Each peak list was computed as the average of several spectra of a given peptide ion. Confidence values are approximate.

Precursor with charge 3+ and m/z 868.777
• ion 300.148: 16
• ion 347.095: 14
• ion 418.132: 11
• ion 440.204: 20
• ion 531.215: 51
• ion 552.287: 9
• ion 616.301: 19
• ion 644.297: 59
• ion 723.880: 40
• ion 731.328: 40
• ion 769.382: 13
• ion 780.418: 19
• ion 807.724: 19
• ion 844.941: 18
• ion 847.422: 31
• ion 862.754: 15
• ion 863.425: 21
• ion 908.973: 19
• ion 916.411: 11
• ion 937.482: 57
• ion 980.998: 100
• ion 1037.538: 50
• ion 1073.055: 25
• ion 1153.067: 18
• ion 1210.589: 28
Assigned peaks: 300.148 [b(3)] | 347.095 [DC(cam)A internal] | 531.215 [b(5)] | 552.287 [y(10)^2] | 616.301 [a(6)] | 644.297 [b(6)] | 723.880 [y(13)^2] | 731.328 [b(7)] | 780.418 [y(14)^2] | 844.941 [y(15)^2] | 847.422 [y(8)] | 862.754 [precursor-H2O^3] | 908.973 [y(16)^2] | 916.411 [b(9)] | 937.482 [y(17)^2] | 980.998 [y(18)^2] | 1037.538 [y(19)^2] | 1073.055 [y(20)^2] | 1153.067 [y(21)^2] | 1210.589 [y(22)^2]
Top hit: AIDC(cam)ALSGQELPFVQKPSVGC(cam)SIK
Conf.: firm
PTMs: carbamidomethylation on C4 and carbamidomethylation on C21
Elemental formula: C113H186N30O36S2
Monoisotopic mass: 2603.3087 Da
Share of listed intensity explained: 88%
Stretches of unproven order: A1-I2, P12-V14, Q15-K16, P17-K24

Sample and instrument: The sample under study is from Zea mays. The fragmentation method was CID.